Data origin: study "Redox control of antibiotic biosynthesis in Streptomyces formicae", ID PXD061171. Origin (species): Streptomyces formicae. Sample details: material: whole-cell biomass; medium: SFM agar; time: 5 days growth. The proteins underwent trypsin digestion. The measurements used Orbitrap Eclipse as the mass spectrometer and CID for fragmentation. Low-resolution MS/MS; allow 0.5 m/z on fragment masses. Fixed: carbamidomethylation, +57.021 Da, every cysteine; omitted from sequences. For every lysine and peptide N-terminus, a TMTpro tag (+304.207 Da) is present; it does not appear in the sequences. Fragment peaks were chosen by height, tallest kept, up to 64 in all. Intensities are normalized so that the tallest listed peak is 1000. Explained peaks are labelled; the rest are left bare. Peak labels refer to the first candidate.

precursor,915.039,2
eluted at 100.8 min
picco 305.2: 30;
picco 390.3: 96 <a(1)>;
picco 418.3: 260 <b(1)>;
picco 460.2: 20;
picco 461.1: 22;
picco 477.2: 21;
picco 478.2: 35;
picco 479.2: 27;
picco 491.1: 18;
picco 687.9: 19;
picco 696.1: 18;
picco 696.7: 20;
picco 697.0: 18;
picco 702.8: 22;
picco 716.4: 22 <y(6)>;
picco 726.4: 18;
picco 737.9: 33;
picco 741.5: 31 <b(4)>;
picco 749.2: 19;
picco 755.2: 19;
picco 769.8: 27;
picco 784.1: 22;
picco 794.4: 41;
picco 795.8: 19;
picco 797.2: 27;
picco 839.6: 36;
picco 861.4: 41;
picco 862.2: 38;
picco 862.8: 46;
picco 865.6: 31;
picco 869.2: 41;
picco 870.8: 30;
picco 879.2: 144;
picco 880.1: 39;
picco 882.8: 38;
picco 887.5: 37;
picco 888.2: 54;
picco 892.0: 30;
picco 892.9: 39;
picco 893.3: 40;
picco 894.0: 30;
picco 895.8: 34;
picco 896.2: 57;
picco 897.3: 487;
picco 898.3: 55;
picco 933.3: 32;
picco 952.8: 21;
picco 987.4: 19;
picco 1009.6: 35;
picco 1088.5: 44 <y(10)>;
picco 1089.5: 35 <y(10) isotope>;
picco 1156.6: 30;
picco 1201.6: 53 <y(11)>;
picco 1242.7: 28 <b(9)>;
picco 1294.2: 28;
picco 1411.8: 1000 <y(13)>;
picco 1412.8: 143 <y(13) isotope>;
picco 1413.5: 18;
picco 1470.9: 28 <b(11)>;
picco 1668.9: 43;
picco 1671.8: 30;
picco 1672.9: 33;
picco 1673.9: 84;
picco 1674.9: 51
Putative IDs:
1. IPLLTAAEEVELAR (confidence 0.99)
Mods: only the fixed ones; Elemental formula: C76[13C]7H142N18[15N]2O25; Calculated monoisotopic mass: 1828.0631 Da; Intensity explained: 43%; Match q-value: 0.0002; Neutral mass: 1828.063 Da